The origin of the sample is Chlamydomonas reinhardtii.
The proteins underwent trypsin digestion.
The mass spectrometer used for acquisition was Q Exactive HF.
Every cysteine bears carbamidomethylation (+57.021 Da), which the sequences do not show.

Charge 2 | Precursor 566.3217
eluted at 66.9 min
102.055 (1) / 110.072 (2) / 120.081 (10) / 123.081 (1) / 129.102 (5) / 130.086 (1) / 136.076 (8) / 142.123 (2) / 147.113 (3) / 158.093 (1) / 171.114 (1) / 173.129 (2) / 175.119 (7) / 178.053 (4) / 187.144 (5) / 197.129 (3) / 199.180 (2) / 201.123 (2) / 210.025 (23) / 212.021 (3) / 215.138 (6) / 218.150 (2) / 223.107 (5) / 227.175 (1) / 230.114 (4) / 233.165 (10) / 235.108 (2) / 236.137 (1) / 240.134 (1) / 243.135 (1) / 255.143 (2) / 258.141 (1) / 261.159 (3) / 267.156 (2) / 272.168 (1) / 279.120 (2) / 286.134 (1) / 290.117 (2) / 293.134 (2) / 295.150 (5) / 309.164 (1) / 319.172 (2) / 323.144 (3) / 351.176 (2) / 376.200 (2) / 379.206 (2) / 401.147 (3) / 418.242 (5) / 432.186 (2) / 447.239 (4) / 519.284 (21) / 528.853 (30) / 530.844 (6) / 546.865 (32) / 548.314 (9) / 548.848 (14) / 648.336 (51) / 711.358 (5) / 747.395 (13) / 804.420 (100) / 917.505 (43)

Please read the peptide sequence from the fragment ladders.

The precursor at m/z 566.3217 with charge 2+ has a neutral mass of 1130.629 Da.

In the y series, reading runs from the C-terminus and begins at water plus a proton (19.018):
y1 175.119: +156.101 = R
y3 319.172: +144.053 = a gap consistent with G + S
y4 418.242: +99.070 = V
y5 519.284: +101.042 = T
y6 648.336: +129.052 = E
y7 747.395: +99.059 = V
y8 804.420: +57.025 = G
y9 917.505: +113.085 = L/I
From the final y ion to the full peptide (MH+): 214.13 = a gap consistent with L/I + T

Together the steps give [gap 214.13]LGVETV[gap 144.053]R, with each open stretch written as its mass. L = Leu or Ile.

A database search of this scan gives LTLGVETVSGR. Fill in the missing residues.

214.13: LT, 214.132 by calculation
144.053: SG, 144.053 by calculation
The whole peptide comes to 1130.630 Da, against 1130.629 measured.

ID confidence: 99%
Labelled peaks: immonium E at 102.06; y1-NH3 at 158.09; int(LG) at 171.11; int(TV-CO) at 173.13; y1 at 175.12; a2 at 187.14; b2-H2O at 197.13; int(TV) at 201.12; b2 at 215.14; y3 at 319.17; y4 at 418.24; y5 at 519.28; y6 at 648.34; y7 at 747.40; y8 at 804.42; y9 at 917.51